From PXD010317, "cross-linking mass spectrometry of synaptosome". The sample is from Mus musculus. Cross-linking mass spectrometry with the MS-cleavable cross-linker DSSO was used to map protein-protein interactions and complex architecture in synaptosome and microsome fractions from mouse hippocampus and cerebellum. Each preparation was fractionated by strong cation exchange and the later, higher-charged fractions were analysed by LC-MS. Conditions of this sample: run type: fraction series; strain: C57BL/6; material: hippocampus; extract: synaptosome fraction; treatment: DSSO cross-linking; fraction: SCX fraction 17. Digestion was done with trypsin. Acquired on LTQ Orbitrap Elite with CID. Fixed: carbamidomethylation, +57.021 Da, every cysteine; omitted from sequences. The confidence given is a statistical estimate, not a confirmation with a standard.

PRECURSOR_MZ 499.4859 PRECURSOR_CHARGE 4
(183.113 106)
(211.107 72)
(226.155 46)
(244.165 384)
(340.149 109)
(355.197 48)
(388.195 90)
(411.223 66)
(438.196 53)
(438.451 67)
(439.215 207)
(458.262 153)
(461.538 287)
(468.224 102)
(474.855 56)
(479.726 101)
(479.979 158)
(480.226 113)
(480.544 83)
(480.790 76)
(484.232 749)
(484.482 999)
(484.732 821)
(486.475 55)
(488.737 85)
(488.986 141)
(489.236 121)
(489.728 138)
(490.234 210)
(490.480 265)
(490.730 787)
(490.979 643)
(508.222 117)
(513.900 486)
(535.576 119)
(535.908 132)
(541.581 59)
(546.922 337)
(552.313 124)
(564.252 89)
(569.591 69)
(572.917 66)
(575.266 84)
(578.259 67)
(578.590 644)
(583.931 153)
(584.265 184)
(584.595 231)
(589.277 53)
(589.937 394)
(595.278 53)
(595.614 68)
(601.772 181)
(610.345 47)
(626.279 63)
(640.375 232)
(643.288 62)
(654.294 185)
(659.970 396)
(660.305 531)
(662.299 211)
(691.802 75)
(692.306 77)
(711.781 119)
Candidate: Q(+0.98)VEVRMHDSHLSSDEPK, probability 0.50; alternatively QVEVR(+0.98)MHDSHLSSDEPK, probability 0.35
The doubt is over which residue is modified.
Protein match: Excitatory amino acid transporter 2 (Slc1a2, P43006); Location: 13-29; Observed mass: 1993.914 Da
Labelled peaks (first sequence): 211.107 = b2-18, 226.155 = y2-18, 244.165 = y2, 340.149 = b3-18, 355.197 = y3-18, 388.195 = y7^2, 439.215 = b4-18, 461.538 = y12^3, 489.728 = b8-18^2, 541.581 = b14^3, 575.266 = y5, 584.595 = b15^3, 601.772 = b10-18^2, 626.279 = y11^2, 662.299 = y6, 691.802 = y12^2, 692.306 = y12^2 13C